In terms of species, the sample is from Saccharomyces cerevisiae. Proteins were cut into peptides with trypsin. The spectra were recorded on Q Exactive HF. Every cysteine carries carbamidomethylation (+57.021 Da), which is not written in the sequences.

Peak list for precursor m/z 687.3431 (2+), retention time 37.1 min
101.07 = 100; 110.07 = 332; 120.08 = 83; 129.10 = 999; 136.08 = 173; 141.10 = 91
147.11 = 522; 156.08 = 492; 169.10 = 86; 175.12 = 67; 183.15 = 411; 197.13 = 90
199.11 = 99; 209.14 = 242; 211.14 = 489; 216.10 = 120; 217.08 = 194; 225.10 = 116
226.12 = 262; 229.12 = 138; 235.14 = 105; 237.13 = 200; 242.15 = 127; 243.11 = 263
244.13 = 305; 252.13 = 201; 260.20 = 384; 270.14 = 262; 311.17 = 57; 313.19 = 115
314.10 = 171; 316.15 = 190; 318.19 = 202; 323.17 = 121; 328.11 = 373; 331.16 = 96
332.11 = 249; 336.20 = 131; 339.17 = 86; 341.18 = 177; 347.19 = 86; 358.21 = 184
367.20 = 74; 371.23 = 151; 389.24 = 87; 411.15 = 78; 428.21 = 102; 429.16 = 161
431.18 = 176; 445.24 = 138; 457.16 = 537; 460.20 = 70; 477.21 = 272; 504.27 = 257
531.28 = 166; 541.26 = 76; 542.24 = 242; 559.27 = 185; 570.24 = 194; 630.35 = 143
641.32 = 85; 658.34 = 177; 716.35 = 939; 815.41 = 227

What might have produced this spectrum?
1. KDSEVVPDDELK (prob. 0.99)

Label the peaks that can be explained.
147.11 y_1, 260.20 y_2, 389.24 y_3, 504.27 y_4, 716.35 y_6, 815.41 y_7, 244.13 b_2, 331.16 b_3, 460.20 b_4, 559.27 b_5, 658.34 b_6, 129.10 y_1-H2O, 371.23 y_3-H2O, 226.12 b_2-H2O, 541.26 b_5-H2O, 542.24 b_5-NH3, 641.32 b_6-NH3, 531.28 a_5, 630.35 a_6, 314.10 int DSE-H2O, 316.15 int SEV, 328.11 int PDD, 332.11 int DSE, 431.18 int DSEV, 457.16 int PDDE, 570.24 int PDDEL

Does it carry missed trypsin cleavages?
Cleavage was missed after K1, for a total of 1.

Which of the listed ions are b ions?
b2, b3, b4, b5 and b6.

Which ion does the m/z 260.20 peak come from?
Peak at m/z 260.20, assigned y_2: the last 2 residues (LK), charge 1+.